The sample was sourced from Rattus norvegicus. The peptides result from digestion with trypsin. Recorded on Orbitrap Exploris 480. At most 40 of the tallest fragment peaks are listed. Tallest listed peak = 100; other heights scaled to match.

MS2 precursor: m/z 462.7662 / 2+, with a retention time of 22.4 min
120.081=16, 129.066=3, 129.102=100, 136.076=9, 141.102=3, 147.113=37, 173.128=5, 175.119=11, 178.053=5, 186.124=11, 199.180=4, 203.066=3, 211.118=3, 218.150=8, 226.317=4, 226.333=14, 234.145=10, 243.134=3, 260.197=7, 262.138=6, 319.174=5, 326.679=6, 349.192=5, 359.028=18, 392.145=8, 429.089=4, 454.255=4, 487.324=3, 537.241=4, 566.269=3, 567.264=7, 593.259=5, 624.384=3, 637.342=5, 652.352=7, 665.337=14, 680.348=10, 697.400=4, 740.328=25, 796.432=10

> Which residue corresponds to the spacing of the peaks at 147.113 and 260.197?
The residue mass of leucine or isoleucine (L/I) is 113.084, which matches the gap of 113.084.

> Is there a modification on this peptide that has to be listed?
No reportable modification.

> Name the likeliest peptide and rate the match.
KGDHAGVLK
Estimated confidence: 99%

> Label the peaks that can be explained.
129.102 y1-H2O, 147.113 y1, 665.337 b7, 186.124 b2, 796.432 y8, 260.197 y2, 637.342 a7, 454.255 prec-NH3^2+, 566.269 b6, 624.384 y6, 487.324 y5

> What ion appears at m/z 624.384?
mz=624.384; ion=y6; description=the last 6 residues (HAGVLK), charge 1+